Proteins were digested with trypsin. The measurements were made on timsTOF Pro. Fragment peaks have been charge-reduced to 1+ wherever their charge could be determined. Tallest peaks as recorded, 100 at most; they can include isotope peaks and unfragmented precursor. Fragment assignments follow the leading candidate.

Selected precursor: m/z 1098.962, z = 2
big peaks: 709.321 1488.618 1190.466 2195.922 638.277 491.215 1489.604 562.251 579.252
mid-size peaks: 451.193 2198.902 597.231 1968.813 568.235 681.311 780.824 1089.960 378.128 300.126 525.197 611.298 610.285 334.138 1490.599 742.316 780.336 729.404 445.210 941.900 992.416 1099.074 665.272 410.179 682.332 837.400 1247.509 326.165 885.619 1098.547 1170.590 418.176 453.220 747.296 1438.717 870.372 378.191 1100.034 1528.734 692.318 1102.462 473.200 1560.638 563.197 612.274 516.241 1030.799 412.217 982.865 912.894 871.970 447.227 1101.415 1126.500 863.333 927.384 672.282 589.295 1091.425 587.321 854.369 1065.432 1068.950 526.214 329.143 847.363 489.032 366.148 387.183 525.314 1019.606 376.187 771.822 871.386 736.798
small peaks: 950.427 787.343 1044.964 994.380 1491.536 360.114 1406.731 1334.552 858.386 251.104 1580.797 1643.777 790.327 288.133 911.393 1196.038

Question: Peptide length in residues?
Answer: The peptide is 19 residues long.

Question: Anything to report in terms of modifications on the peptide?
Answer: Yes. To report: carbamidomethylation on C17.

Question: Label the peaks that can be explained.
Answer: 451.193 y(4); 579.252 y(5) +Q; 742.316 y(6) +Y; 870.372 y(7) +Q; 1247.509 y(10) +FDD; 1334.552 y(11) +S; 1488.618 y(13) +PG; 780.336 y(14)++ +A; 911.393 y(16)++ +DF; 1968.813 y(17) +F; 376.187 b(3) +IDF; 491.215 b(4) +D; 638.277 b(5) +F; 709.321 b(6) +A; 950.427 b(9) +PGS; 771.822 y(14)-NH3++; 473.200 b(4)-H2O; 610.285 a(5); 1089.960 parent-H2O++; 334.138 internal DFA; 378.128 internal DFD; 525.197 internal DFDF

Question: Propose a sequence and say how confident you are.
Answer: IDFDFAPGSFDDQYQGC[+57.0215]SK (99%)